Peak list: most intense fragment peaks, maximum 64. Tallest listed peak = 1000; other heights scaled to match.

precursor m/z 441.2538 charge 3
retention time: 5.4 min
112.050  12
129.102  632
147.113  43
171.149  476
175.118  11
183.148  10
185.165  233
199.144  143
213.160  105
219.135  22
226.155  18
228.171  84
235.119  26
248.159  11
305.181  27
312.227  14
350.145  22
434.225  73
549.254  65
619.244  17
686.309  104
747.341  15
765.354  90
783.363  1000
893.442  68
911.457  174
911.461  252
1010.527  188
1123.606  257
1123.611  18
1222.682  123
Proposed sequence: VVIVKPHDEGTK
Confidence: 99%
Runners-up: none found
Molecular formula: C59H100N16O18
Monoisotopic mass: 1320.7402 Da
Intensity explained: 86%
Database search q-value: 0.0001
Neutral mass: 1320.740 Da
Order not shown by the fragments: none
Ion assignments: 129.102 (y1-H2O) | 147.113 (y1) | 171.149 (a2) | 185.165 (internal VI-CO) | 199.144 (b2) | 213.160 (internal VI) | 226.155 (internal KP) | 228.171 (internal VK) | 235.119 (internal PH) | 248.159 (y2) | 305.181 (y3) | 312.227 (b3) | 350.145 (internal PHD) | 434.225 (y4) | 549.254 (y5) | 686.309 (y6) | 765.354 (y7-H2O) | 783.363 (y7) | 893.442 (y8-H2O) | 911.457 (y8) | 1010.527 (y9) | 1123.611 (y10) | 1222.682 (y11)

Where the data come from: Cleavage enzyme: trypsin.